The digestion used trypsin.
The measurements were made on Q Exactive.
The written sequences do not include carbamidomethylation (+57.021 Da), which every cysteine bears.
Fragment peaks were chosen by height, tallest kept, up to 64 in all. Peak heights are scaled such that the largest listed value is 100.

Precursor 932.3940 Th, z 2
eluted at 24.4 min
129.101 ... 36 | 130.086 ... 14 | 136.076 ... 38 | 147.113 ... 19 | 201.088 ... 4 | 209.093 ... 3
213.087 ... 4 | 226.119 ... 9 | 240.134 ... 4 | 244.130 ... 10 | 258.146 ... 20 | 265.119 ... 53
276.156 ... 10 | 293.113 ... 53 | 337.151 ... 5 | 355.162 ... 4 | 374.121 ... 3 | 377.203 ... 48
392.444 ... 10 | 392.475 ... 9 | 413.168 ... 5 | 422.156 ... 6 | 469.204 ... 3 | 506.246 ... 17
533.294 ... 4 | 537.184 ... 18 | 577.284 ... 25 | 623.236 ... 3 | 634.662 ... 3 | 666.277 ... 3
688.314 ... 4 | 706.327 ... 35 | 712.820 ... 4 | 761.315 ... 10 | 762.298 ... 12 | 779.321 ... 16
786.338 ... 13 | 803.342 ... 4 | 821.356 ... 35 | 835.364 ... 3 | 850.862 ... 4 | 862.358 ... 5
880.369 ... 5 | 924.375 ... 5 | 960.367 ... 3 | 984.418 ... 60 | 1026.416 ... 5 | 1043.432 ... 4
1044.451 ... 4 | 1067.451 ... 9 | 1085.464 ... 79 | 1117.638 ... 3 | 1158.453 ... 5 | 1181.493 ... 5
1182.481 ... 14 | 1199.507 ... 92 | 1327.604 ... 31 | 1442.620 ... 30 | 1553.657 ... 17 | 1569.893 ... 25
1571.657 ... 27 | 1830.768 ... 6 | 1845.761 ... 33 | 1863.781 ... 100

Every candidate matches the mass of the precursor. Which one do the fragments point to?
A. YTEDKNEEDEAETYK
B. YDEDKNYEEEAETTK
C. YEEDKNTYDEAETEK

C.

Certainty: very high, 99%
Fragment matches:
129.101	y1-H2O+
130.086	y1-NH3+
136.076	imm(Y)
147.113	y1+
201.088	int(EA)
244.130	int(DK)
258.146	y2-H2O+
265.119	a2+
276.156	y2+
293.113	b2+
374.121	int(EED)
377.203	y3+
422.156	b3+
506.246	y4+
537.184	b4+
577.284	y5+
688.314	y6-H2O+
706.327	y6+
712.820	y12-H2O++
761.315	b6-H2O+
762.298	b6-NH3+
779.321	b6+
786.338	y13++
803.342	y7-H2O+
821.356	y7+
850.862	y14++
862.358	b7-H2O+
880.369	b7+
984.418	y8+
1043.432	b8+
1067.451	y9-H2O+
1085.464	y9+
1158.453	b9+
1181.493	y10-H2O+
1182.481	y10-NH3+
1199.507	y10+
1327.604	y11+
1442.620	y12+
1553.657	y13-H2O+
1863.781	parent+